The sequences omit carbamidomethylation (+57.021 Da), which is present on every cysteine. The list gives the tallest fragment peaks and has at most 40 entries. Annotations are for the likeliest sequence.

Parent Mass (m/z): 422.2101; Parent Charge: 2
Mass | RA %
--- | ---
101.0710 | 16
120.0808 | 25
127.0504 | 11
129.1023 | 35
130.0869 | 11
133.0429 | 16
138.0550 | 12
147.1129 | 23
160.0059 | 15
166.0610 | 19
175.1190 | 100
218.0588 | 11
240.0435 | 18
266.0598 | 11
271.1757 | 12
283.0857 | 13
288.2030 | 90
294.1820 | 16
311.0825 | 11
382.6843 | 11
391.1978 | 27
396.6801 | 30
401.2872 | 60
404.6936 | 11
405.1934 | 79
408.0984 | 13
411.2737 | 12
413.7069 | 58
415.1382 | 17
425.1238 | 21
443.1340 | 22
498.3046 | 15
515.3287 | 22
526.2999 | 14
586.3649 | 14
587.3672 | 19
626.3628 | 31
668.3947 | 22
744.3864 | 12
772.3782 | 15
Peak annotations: no ion series assigned
Peptide: no reliable match
Observed mass: 842.406 Da

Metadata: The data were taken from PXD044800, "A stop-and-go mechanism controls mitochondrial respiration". In terms of species, the sample is from Saccharomyces cerevisiae. Recorded for this sample: material: mitochondria. Digestion enzyme: trypsin. The measurements were made on Orbitrap Exploris 480.